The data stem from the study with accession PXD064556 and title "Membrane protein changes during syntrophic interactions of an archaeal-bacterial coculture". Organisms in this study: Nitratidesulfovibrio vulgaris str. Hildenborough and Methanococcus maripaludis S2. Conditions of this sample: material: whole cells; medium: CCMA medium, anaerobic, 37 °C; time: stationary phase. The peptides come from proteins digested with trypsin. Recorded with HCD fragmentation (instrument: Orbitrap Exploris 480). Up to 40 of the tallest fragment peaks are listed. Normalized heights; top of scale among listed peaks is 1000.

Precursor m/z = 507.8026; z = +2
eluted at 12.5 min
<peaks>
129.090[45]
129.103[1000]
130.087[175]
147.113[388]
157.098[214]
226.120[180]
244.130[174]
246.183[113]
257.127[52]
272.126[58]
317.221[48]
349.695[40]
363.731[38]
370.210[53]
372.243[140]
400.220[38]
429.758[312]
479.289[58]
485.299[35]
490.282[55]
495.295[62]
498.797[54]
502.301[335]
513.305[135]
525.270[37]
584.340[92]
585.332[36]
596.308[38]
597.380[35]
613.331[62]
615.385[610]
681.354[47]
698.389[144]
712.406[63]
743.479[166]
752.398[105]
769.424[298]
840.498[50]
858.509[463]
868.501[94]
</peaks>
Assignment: GVDKLANAVK
Estimated probability: 99%
PTMs: none; Formula: C44H79N13O14; Monoisotopic mass: 1013.5869 Da; Precursor error: +3.6 ppm; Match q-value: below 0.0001; Protein: Chaperonin GroEL (groEL, Q72AL6); Taxon: Nitratidesulfovibrio vulgaris; Residues the ladder does not order: none
What each peak is: a2 at 129.10; y1-NH3 at 130.09; y1 at 147.11; b2 at 157.10; a3 at 244.13; y2 at 246.18; ANA internal at 257.13; b3 at 272.13; y3 at 317.22; b7^2 at 349.70; y7-NH3^2 at 363.73; LANA internal at 370.21; y7^2 at 372.24; b4 at 400.22; y8^2 at 429.76; y9^2 at 479.29; b5-H2O at 495.30; precursor-H2O^2 at 498.80; y5 at 502.30; b5 at 513.31; b6 at 584.34; y6 at 615.39; b7-NH3 at 681.35; b7 at 698.39; y7 at 743.48; b8-NH3 at 752.40; b8 at 769.42; y8-H2O at 840.50; y8 at 858.51; b9 at 868.50